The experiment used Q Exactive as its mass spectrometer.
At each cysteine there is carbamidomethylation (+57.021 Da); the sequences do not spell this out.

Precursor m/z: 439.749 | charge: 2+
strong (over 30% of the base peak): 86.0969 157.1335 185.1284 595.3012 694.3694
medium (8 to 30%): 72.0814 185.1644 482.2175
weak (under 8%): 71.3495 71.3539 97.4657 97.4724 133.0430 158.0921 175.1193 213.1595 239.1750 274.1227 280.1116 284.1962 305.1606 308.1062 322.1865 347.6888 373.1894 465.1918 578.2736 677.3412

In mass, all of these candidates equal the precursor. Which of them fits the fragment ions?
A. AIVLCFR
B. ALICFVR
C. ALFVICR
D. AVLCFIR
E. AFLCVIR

Option A: AIVLCFR.

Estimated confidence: near certain
Peak annotations: [(72.0814, "immonium V"), (86.0969, "immonium L/I"), (133.0430, "immonium C(cam)"), (157.1335, "a2"), (158.0921, "y1-17"), (175.1193, "y1"), (185.1284, "b2"), (185.1644, "internal-IV-28"), (213.1595, "internal-IV"), (274.1227, "internal-LC"), (280.1116, "internal-CF-28"), (284.1962, "b3"), (305.1606, "y2-17"), (308.1062, "internal-CF"), (322.1865, "y2"), (347.6888, "y5(2+)"), (373.1894, "internal-VLC"), (465.1918, "y3-17"), (482.2175, "y3"), (578.2736, "y4-17"), (595.3012, "y4"), (677.3412, "y5-17"), (694.3694, "y5")]